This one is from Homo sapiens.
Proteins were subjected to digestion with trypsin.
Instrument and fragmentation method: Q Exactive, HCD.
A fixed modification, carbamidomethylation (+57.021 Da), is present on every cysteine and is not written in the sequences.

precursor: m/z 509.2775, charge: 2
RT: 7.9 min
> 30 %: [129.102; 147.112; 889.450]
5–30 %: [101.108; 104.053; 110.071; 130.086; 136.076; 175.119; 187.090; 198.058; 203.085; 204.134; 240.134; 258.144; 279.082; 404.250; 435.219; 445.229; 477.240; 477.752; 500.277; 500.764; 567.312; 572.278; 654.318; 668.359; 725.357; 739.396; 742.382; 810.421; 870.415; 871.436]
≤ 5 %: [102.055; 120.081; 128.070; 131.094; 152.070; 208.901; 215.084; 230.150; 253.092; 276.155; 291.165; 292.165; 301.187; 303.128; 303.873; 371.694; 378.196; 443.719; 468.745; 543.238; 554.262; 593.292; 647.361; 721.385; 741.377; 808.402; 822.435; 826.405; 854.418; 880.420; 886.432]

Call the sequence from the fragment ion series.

The precursor sits at m/z 509.2775 with charge 2+, so the neutral mass is 1016.540 Da.

y ladder (C-terminus first), start = water + proton (19.018):
y1 147.112: +128.094 = K
y2 204.134: +57.022 = G
y3 291.165: +87.031 = S
y4 378.196: +87.031 = S
y5 435.219: +57.023 = G
y6 572.278: +137.059 = H
y8 742.382: +170.104 = a gap that may be A + V, or G + L/I (this step gives no order)
y9 889.450: +147.068 = F
The whole peptide (MH+) lies 128.10 above the last y ion, matching K

Putting the steps together: KF[170.104 Da]HGSSGK. This is not a full sequence.

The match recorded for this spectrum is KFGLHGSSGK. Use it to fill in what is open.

- GL: calculated 170.106, observed 170.104
Its calculated mass is 1016.540 Da, and the precursor gives 1016.540.

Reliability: 0.99
Peaks accounted for:
101.108: a1
110.071: H immonium
120.081: F immonium
129.102: y1-H2O
130.086: y1-NH3
147.112: y1
204.134: y2
291.165: y3
371.694: y8^2
378.196: y4
435.219: y5
445.229: y9^2
500.764: precursor-NH3^2
554.262: y6-H2O
572.278: y6
725.357: y8-NH3
742.382: y8
854.418: b9-NH3
871.436: b9
889.450: y9